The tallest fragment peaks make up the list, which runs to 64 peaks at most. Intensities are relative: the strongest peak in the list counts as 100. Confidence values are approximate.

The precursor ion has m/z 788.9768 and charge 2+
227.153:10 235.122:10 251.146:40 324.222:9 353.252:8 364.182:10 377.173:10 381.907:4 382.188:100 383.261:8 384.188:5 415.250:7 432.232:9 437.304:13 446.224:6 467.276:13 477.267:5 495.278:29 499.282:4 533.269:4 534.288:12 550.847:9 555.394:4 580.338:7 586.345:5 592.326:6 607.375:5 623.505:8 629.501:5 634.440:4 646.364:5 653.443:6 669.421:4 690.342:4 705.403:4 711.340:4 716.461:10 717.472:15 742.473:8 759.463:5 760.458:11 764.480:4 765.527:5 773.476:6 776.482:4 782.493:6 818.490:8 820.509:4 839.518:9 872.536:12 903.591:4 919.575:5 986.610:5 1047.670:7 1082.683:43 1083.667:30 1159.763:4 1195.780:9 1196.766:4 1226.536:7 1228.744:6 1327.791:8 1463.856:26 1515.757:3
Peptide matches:
1. LHMIPLILLTTSPK (prob. 99%)
Theoretical neutral mass: 1575.9422 Da; Bonds covered: 8 of 13; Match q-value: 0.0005; Measured neutral mass: 1575.939 Da; Specificity: one end was not made by the enzyme; Order not shown by the fragments: L9-K14
Peaks accounted for:
227.153 10 n/a
235.122 10 n/a
251.146 40 b(2)
324.222 9 n/a
353.252 8 n/a
364.182 10 b(3)-H2O
377.173 10 n/a
381.907 4 n/a
382.188 100 b(3)
383.261 8 n/a
384.188 5 n/a
415.250 7 n/a
432.232 9 n/a
437.304 13 n/a
446.224 6 n/a
467.276 13 a(4)
477.267 5 b(4)-H2O
495.278 29 b(4)
499.282 4 n/a
533.269 4 n/a
534.288 12 n/a
550.847 9 n/a
555.394 4 n/a
580.338 7 n/a
586.345 5 n/a
592.326 6 b(5)
607.375 5 n/a
623.505 8 n/a
629.501 5 n/a
634.440 4 n/a
646.364 5 y(6)
653.443 6 n/a
669.421 4 n/a
690.342 4 n/a
705.403 4 b(6)
711.340 4 n/a
716.461 10 n/a
717.472 15 n/a
742.473 8 n/a
759.463 5 y(7)
760.458 11 n/a
764.480 4 n/a
765.527 5 n/a
773.476 6 n/a
776.482 4 n/a
782.493 6 n/a
818.490 8 b(7)
820.509 4 n/a
839.518 9 n/a
872.536 12 y(8)
903.591 4 n/a
919.575 5 n/a
986.610 5 n/a
1047.670 7 n/a
1082.683 43 y(10)
1083.667 30 n/a
1159.763 4 n/a
1195.780 9 y(11)
1196.766 4 n/a
1226.536 7 n/a
1228.744 6 b(11)-H2O
1327.791 8 n/a
1463.856 26 y(13)
1515.757 3 n/a

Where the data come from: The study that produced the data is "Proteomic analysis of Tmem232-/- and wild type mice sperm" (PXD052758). In terms of species, the sample is from Mus musculus. Sample conditions: material: sperm from caudal epididymis; time: 8 weeks old; multiplexed genotypes: Tmem232 knockout and wild type. Enzyme used for proteolysis: trypsin. Acquired on timsTOF Pro. Note that fragments of known charge are reported as if singly charged.